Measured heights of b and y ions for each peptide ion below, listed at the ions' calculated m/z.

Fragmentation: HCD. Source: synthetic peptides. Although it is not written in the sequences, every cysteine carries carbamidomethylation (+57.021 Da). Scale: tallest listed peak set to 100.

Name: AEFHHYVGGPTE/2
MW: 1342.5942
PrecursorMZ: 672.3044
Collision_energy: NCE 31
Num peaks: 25
148.060 21 y1
201.087 20 b2
249.108 20 y2
346.161 85 y3
393.172 9 b6^2+
403.182 23 y4
442.706 3 b7^2+
460.204 26 y5
471.217 4 b8^2+
485.214 22 b4
498.730 3 y9^2+
499.728 57 b9^2+
548.254 20 b10^2+
559.272 11 y6
572.265 5 y10^2+
598.778 20 b11^2+
622.273 54 b5
722.336 5 y7
785.337 66 b6
859.394 10 y8
884.405 79 b7
941.426 33 b8
996.453 8 y9
998.448 100 b9
1143.522 6 y10

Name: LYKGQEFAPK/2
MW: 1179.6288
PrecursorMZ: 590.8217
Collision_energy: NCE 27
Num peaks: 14
147.113 2 y1
244.166 19 y2
277.155 6 b2
315.203 4 y3
452.748 46 y8^2+
462.271 5 y4
534.280 19 y9^2+
591.314 100 y5
719.372 4 y6
776.394 33 y7
866.441 2 b7
904.489 25 y8
937.478 9 b8
1067.552 2 y9

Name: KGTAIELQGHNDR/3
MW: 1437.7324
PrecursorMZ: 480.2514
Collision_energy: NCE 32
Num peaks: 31
175.119 30 y1
186.124 8 b2
236.150 1 b5^2+
271.128 21 y4^2+
287.171 3 b3
290.146 6 y2
299.638 16 y5^2+
300.671 2 b6^2+
357.213 2 b7^2+
358.208 9 b4
363.668 7 y6^2+
404.189 29 y3
420.210 14 y7^2+
471.293 17 b5
484.731 10 y8^2+
518.283 1 b10^2+
541.248 31 y4
576.791 10 y10^2+
598.269 100 y5
600.335 32 b6
627.315 6 y11^2+
632.818 2 b12^2+
655.826 19 y12^2+
713.419 13 b7
726.328 40 y6
839.412 22 y7
841.478 2 b8
898.499 2 b9
968.454 24 y8
1081.538 5 y9
1152.576 2 y10

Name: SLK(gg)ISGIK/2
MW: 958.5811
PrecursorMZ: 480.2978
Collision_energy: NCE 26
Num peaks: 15
147.113 15 y1
201.123 26 b2
260.197 2 y2
317.218 10 y3
380.240 32 y6^2+
404.250 27 y4
436.782 19 y7^2+
443.261 37 b3
517.334 58 y5
556.345 8 b4
643.377 3 b5
700.399 3 b6
759.472 100 y6
813.483 8 b7
872.556 1 y7

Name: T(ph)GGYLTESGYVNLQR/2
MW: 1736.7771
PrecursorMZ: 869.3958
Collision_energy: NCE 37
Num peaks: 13
175.119 28 y1
239.043 14 b2
296.064 19 b3
303.178 11 y2
530.305 25 y4
629.373 22 y5
792.436 11 y6
849.458 48 y7
936.490 96 y8
1065.532 57 y9
1166.580 100 y10
1279.664 46 y11
1442.727 17 y12

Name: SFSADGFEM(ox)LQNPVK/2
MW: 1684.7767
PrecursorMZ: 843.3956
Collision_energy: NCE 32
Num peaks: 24
147.113 44 y1
235.108 100 b2
246.181 13 y2
322.140 41 b3
343.234 97 y3
393.177 3 b4
457.277 70 y4
508.204 7 b5
561.287 2 y9^2+
565.225 2 b6
585.336 37 y5
698.420 34 y6
712.294 2 b7
726.345 3 y13^2+
841.336 2 b8
845.455 27 y7
974.498 46 y8
988.372 2 b9
1121.566 14 y9
1178.587 34 y10
1293.614 25 y11
1364.651 8 y12
1451.683 14 y13
1539.678 2 b14

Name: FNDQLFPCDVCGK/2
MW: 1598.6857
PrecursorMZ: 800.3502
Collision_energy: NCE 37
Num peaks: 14
147.113 5 y1
204.134 13 y2
262.119 30 b2
364.165 69 y3
377.146 37 b3
418.175 5 y7^2+
463.233 27 y4
505.204 10 b4
578.260 18 y5
618.288 5 b5
738.291 12 y6
835.344 100 y7
982.412 28 y8
1095.496 5 y9

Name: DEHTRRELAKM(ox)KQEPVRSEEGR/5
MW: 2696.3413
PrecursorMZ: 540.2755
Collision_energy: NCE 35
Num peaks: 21
175.119 6 y1
232.140 17 y2
310.498 6 y8^3+
361.183 6 y3
398.196 3 b6^2+
416.717 3 y7^2+
438.897 6 y11^3+
462.718 6 b7^2+
465.244 100 y8^2+
487.909 6 y12^3+
504.596 14 b12^3+
529.765 63 y9^2+
547.283 11 b13^3+
554.286 3 y14^3+
554.778 3 b9^2+
577.258 6 y5
590.297 14 b14^3+
593.794 57 y10^2+
618.826 29 b10^2+
657.842 14 y11^2+
756.391 3 b12^2+

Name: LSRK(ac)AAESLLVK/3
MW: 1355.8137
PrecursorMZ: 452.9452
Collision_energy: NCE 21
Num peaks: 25
147.113 12 y1
201.123 4 b2
246.181 6 y2
264.169 6 b4^2+
299.687 21 b5^2+
335.206 24 b6^2+
344.716 1 y6^2+
359.265 8 y3
380.234 4 y7^2+
399.727 15 b7^2+
443.243 6 b8^2+
472.349 7 y4
499.785 8 b9^2+
527.330 2 b4
556.327 18 b10^2+
559.381 32 y5
578.856 16 y10^2+
598.367 10 b5
622.372 100 y11^2+
669.404 8 b6
688.424 40 y6
759.461 26 y7
798.447 1 b7
830.498 3 y8
885.479 1 b8

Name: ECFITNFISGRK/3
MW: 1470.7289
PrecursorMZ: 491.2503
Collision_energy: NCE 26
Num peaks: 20
147.113 3 y1
224.137 2 y4^2+
280.679 3 y5^2+
290.081 8 b2
354.214 5 y6^2+
360.235 4 y3
411.235 10 y7^2+
437.149 2 b3
447.267 41 y4
461.759 88 y8^2+
518.301 56 y9^2+
550.233 2 b4
560.352 22 y5
591.835 100 y10^2+
671.850 7 y11^2+
707.420 13 y6
765.324 4 b6
821.463 7 y7
912.392 3 b7
922.510 14 y8

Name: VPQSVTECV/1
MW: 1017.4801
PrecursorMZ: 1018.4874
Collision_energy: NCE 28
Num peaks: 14
197.128 13 b2
278.117 33 y2
325.187 30 b3
407.159 8 y3
412.219 86 b4
508.207 16 y4
511.287 78 b5
607.276 12 y5
612.335 49 b6
694.308 15 y6
741.378 72 b7
822.366 10 y7
901.408 48 b8
919.419 100 y8